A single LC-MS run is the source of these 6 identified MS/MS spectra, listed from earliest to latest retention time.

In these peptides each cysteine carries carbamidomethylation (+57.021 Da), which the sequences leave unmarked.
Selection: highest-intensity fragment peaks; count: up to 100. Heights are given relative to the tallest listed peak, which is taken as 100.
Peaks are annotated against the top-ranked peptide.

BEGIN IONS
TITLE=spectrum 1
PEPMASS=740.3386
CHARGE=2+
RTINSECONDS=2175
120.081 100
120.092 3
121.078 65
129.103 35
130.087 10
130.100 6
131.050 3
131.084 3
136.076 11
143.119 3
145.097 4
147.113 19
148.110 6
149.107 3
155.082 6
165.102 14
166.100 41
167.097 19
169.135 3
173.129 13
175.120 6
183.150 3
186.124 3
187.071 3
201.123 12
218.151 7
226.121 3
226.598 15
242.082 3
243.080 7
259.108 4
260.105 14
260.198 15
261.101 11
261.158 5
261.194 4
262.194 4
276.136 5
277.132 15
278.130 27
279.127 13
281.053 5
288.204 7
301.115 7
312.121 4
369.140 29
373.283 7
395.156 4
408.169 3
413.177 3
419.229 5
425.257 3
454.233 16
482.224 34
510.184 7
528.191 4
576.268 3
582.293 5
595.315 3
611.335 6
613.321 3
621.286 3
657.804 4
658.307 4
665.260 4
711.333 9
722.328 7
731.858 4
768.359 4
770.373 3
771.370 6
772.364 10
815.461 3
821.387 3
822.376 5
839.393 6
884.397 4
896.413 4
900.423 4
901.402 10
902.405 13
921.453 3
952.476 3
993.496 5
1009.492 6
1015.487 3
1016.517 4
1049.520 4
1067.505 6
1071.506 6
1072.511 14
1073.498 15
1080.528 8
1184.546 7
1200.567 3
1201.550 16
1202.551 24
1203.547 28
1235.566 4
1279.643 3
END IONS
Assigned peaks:
147.113 → y1
218.151 → y2
419.229 → y4
582.293 → y5
711.333 → y6
839.393 → y7
952.476 → y8
1067.505 → y9
312.121 → b3
528.191 → b5
129.103 → y1-H2O
130.087 → y1-NH3
201.123 → y2-NH3
821.387 → y7-H2O
822.376 → y7-NH3
576.268 → y10-NH3²⁺
395.156 → b4-H2O
510.184 → b5-H2O
136.076 → imm Y
Best hit: (pyro)-QEATDLQEYSNAK [very likely, 90%]
Formula: C62H94N16O26
Precursor mass error: +6.8 ppm
Share of listed intensity explained: 16%
Bond coverage: 9 of 12

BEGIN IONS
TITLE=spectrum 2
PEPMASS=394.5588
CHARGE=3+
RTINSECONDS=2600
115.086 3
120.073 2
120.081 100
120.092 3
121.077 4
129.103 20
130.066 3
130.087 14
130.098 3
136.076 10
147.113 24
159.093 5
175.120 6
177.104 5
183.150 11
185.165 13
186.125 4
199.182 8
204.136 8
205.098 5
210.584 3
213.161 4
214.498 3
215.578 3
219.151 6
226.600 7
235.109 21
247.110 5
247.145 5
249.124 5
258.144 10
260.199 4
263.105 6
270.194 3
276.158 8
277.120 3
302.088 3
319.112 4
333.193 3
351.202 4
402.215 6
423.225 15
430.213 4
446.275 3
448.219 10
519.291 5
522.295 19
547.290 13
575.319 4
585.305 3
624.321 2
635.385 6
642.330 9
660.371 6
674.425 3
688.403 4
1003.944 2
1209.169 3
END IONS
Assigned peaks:
147.113 → y1
276.158 → y2
423.225 → y3
522.295 → y4
635.385 → y5
186.125 → b2
333.193 → b3
448.219 → b4
547.290 → b5
660.371 → b6
129.103 → y1-H2O
130.087 → y1-NH3
258.144 → y2-H2O
130.066 → y2-NH3²⁺
430.213 → b4-H2O
519.291 → a5
177.104 → int(GF-CO)
185.165 → int(VL-CO)
205.098 → int(GF)
213.161 → int(VL)
219.151 → int(VF-CO)
235.109 → int(FD-CO)
247.145 → int(VF)
249.124 → int(FE-CO)
263.105 → int(FD)
277.120 → int(FE)
120.081 → imm F
Best hit: KGFDVLVFEK [near certain, 99%]
Formula: C57H88N12O15
Precursor mass error: +4.5 ppm
Share of listed intensity explained: 71%
Bond coverage: 8 of 9

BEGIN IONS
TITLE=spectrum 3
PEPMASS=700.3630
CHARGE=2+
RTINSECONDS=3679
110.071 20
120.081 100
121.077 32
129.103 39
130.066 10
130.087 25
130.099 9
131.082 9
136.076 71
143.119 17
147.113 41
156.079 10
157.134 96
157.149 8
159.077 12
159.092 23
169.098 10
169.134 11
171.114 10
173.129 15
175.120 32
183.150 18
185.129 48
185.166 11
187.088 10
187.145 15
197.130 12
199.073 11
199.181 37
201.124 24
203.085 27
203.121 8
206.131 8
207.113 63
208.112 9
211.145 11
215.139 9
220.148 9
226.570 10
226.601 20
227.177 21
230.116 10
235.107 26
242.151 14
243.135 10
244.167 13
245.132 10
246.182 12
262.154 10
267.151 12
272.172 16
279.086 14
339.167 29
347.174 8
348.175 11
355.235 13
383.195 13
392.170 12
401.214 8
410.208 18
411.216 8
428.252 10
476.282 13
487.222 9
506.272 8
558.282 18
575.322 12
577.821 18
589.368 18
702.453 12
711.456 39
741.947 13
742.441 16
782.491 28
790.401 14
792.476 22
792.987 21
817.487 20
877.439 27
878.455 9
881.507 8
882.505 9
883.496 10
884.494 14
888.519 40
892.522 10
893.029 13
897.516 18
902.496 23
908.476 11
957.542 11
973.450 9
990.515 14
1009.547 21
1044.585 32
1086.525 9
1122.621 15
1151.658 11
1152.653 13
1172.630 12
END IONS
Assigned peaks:
175.120 → y1
262.154 → y2
506.272 → y4
790.401 → y6
877.439 → y7
990.515 → y8
339.167 → b3
410.208 → b4
207.113 → b2-H2O
197.130 → a2
110.071 → imm H
120.081 → imm F
Best hit: (pyro)-QLNALSFHMISR [near certain, 99%]
Formula: C62H98N18O17S
Precursor mass error: +2.6 ppm
Share of listed intensity explained: 18%
Bond coverage: 7 of 11
Likely interfering peptide: M(ox)MLTFSVFPSPK [z=2] - y1 147.113, y2 244.167, b2 279.086, b3 392.170, y4 428.252, y5 575.322, b8 973.450, y10 1122.621

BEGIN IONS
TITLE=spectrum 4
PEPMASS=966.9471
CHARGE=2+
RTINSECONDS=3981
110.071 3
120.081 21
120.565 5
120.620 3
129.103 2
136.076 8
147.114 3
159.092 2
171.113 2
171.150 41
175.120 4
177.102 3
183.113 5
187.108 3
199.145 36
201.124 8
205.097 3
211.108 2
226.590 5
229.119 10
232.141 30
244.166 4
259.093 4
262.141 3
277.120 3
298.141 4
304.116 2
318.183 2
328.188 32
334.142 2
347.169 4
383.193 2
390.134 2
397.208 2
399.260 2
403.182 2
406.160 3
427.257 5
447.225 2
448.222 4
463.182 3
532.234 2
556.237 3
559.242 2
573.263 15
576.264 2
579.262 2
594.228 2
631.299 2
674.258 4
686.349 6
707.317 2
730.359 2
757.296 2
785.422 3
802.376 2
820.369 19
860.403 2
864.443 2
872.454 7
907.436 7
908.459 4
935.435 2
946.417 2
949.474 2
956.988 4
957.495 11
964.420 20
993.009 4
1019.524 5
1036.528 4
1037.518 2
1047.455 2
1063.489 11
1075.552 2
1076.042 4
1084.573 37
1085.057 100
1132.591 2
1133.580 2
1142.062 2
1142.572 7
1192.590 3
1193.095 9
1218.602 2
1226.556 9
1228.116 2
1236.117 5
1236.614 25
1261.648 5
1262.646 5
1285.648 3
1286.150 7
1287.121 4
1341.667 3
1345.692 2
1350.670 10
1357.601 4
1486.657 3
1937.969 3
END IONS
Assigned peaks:
147.114 → y1
262.141 → y2
448.222 → y3
579.262 → y4
820.369 → y7
964.420 → y9
1063.489 → y10
1226.556 → y11
1357.601 → y12
1486.657 → y13
171.113 → b2
318.183 → b3
447.225 → b4
576.264 → b5
707.317 → b6
129.103 → y1-H2O
946.417 → y9-H2O
120.081 → imm F
136.076 → imm Y
159.092 → imm W
Best hit: IGFEEMYVGSPGSMWDK [very likely, 90%]
Formula: C87H125N19O27S2
Precursor mass error: +18.8 ppm
Share of listed intensity explained: 18%
Bond coverage: 12 of 16
Likely interfering peptide: VVEVSTDPSAPSRPVDELFSVIPEDGR [z=3] - y1 175.120, b2 199.145, y2 232.141, b3 328.188, y3 347.169, b4 427.257, y5 573.263, y6 686.349, y7 785.422, y8 872.454, y9 1019.524, y11 1261.648

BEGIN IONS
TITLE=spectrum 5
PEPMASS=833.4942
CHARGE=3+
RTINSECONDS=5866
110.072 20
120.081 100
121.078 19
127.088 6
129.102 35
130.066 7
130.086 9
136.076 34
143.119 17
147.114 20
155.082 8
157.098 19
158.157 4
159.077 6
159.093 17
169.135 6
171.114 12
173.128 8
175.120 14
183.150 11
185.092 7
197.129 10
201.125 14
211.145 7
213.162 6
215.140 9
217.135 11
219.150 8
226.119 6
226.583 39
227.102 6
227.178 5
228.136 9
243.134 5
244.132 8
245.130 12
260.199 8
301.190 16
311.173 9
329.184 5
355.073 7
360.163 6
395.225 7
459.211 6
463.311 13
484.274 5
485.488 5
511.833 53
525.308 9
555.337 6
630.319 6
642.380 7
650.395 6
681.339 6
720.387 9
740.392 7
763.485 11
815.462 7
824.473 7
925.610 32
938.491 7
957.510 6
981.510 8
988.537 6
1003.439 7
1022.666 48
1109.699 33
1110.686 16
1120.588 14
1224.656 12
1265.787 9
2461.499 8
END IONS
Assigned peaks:
147.114 → y1
260.199 → y2
925.610 → y9
463.311 → y9²⁺
1022.666 → y10
511.833 → y10²⁺
1109.699 → y11
1265.787 → y13
171.114 → b2
228.136 → b3
329.184 → b4
642.380 → b7
1120.588 → b11
129.102 → y1-H2O
130.086 → y1-NH3
311.173 → b4-H2O
525.308 → b6-H2O
143.119 → a2
301.190 → a4
226.119 → int(GVS-H2O)
244.132 → int(GVS)
136.076 → imm Y
Best hit: GLGTTIVTVYDIGVSPPLSALALIK [very likely, 90%]
Formula: C116H196N26O34
Precursor mass error: +8.0 ppm
Share of listed intensity explained: 42%
Bond coverage: 11 of 24

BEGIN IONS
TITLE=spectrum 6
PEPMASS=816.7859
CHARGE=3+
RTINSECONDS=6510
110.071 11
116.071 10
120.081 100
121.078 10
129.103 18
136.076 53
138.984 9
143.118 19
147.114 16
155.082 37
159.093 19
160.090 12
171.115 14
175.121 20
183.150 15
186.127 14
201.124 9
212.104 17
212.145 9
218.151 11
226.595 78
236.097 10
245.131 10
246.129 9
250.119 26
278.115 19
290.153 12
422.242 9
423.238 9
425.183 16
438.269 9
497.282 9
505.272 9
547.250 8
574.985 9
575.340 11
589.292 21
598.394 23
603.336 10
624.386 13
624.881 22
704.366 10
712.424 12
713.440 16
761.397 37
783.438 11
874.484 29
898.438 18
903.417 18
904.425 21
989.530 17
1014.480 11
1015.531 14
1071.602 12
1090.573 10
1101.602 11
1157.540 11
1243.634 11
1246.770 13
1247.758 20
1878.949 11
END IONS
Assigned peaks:
175.121 → y1
575.340 → y4
704.366 → y5
761.397 → y6
874.484 → y7
1101.602 → y9
278.115 → b2
425.183 → b3
1090.573 → b9
250.119 → a2
120.081 → imm F
136.076 → imm Y
159.093 → imm W
Best hit: NYFPQLTILSVANLLGETIWR [very likely, 90%]
Formula: C115H178N28O31
Precursor mass error: +6.0 ppm
Share of listed intensity explained: 33%
Bond coverage: 9 of 20

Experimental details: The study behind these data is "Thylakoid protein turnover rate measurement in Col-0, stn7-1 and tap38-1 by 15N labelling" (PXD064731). The sample was prepared from Arabidopsis thaliana. The study asks how state transitions affect thylakoid protein turnover in Arabidopsis. In vivo 15N labelling was used to measure turnover rates in wild type Col-0 and in stn7-1 and tap38-1 knockout mutants, which are locked in State I and State II respectively. Only two wild-type runs, at labelling time points T0 and T1, are present here. Recorded for this sample: strain: Col-0; genotype: wild type; treatment: 15N metabolic labelling. Digest: trypsin. Fragment spectra were generated by HCD and measured on Orbitrap Exploris 240.